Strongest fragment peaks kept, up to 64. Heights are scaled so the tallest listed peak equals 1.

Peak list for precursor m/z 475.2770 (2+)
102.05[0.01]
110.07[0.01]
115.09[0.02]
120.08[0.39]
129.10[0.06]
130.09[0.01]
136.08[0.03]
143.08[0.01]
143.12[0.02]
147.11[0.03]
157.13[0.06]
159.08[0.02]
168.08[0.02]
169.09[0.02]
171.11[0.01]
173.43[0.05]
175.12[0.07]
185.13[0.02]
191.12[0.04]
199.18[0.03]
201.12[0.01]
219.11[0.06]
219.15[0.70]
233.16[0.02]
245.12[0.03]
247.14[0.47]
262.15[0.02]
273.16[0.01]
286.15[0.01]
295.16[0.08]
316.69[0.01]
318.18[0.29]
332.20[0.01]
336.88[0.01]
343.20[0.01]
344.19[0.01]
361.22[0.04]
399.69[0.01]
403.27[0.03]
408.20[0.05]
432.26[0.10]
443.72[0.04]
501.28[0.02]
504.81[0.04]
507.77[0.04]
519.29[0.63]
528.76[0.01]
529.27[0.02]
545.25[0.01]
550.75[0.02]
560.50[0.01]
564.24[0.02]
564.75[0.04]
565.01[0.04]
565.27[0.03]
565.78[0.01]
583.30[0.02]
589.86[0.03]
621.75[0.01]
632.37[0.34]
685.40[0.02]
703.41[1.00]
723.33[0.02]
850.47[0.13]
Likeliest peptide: VFAISAVSR
Probability: 0.99
Chemical formula: C43H72N12O12; Precursor error: +0.2 ppm; Backbone bonds with an ion: 8 of 8; Order taken from the database: none
Marked peaks:
  120.08 F immonium
  143.12 int AV-CO
  157.13 int AI-CO
  159.08 int SA
  171.11 int AV
  175.12 y1
  185.13 int AI
  191.12 int FA-CO
  201.12 int IS
  219.11 int FA
  219.15 a2
  245.12 y2-NH3
  247.14 b2
  262.15 y2
  316.69 y6++
  318.18 b3
  332.20 int FAI
  343.20 int AISA
  344.19 y3-NH3
  361.22 y3
  432.26 y4
  501.28 y5-H2O
  519.29 y5
  632.37 y6
  685.40 y7-H2O
  703.41 y7
  850.47 y8

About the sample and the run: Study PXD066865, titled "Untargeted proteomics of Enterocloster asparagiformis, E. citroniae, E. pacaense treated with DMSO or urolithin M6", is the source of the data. Experimental condition: material: cell lysate; treatment: vehicle (DMSO); time: 4 h. The protein sample was treated with trypsin for digestion. These spectra were measured on Orbitrap Fusion.